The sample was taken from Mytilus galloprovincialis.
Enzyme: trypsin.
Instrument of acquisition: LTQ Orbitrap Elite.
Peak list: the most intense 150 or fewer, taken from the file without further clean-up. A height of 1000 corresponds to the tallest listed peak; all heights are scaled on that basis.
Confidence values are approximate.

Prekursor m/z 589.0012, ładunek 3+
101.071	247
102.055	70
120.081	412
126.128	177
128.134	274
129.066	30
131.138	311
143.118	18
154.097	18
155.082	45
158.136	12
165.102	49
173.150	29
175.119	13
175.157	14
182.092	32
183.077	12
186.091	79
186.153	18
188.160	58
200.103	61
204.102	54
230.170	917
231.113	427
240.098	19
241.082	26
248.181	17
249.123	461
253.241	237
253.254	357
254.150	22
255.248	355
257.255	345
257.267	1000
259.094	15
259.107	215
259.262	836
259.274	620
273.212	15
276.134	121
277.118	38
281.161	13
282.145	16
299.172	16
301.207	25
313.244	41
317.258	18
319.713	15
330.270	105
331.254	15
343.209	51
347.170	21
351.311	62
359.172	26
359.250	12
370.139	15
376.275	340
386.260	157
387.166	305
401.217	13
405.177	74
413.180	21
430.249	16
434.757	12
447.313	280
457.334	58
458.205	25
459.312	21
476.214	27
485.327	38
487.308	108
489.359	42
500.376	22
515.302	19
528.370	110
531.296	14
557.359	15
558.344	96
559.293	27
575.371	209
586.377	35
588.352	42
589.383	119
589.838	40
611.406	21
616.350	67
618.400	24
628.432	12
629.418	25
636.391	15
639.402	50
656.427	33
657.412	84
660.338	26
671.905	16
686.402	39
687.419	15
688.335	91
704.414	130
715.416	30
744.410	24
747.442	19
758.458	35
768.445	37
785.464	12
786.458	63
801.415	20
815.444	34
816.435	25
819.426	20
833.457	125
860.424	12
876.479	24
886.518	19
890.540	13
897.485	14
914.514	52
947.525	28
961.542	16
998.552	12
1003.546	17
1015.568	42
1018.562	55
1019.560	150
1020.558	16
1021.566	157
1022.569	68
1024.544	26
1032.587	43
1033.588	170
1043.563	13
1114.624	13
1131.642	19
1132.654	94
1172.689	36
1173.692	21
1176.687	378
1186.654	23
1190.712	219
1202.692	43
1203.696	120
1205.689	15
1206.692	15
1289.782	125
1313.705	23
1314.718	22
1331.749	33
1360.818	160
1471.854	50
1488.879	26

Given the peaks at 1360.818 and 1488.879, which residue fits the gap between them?
Taking the difference yields 128.061, in agreement with glutamine (Q), residue mass 128.059.

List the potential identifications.
EFQAVK(+229.16)EEQAK(+229.16)
Estimated probability: 0.99

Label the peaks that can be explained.
| m/z | ion |
|---|---|
| 230.170 | cleaved tag |
| 249.123 | a2 |
| 120.081 | immonium F |
| 376.275 | y1 |
| 131.138 | reporter ion |
| 387.166 | b3-H2O |
| 447.313 | y2 |
| 128.134 | reporter ion |
| 101.071 | immonium Q |
| 1190.712 | y6 |
| 259.107 | b2-H2O |
| 575.371 | y3 |
| 126.128 | reporter ion |
| 1360.818 | y8 |
| 704.414 | y4 |
| 1289.782 | y7 |
| 833.457 | y5 |
| 528.370 | int. AVK(+229.16) |
| 558.344 | y3-NH3 |
| 657.412 | int. AVK(+229.16)E |
| 405.177 | b3 |
| 102.055 | a1 |
| 616.350 | int. K(+229.16)EE |
| 1471.854 | y9-NH3 |
| 686.402 | y4-H2O |
| 277.118 | b2 |
| 586.377 | int. VK(+229.16)E |
| 815.444 | y5-H2O |
| 656.427 | int. QAVK(+229.16) |
| 715.416 | int. VK(+229.16)EE |
| 476.214 | b4 |
| 1488.879 | y9 |
| 816.435 | y5-NH3 |
| 458.205 | b4-H2O |
| 744.410 | int. K(+229.16)EEQ |
| 347.170 | int. FQA |
| 299.172 | int. QAV |
| 671.905 | y8-H2O²⁺ |
| 557.359 | y3-H2O |
| 636.391 | y7-H2O²⁺ |
| 531.296 | b7²⁺ |
| 1043.563 | b7-H2O |
| 359.250 | y1-NH3 |

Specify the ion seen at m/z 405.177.
m/z 405.177: b3, the first 3 residues (EFQ), charge 1+.

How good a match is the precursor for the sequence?
Theoretical m/z 589.0014; mass error -0.3 ppm.

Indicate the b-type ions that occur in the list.
b2, b3, b4 and b7.

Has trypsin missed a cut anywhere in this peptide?
Missed after K6; count 1.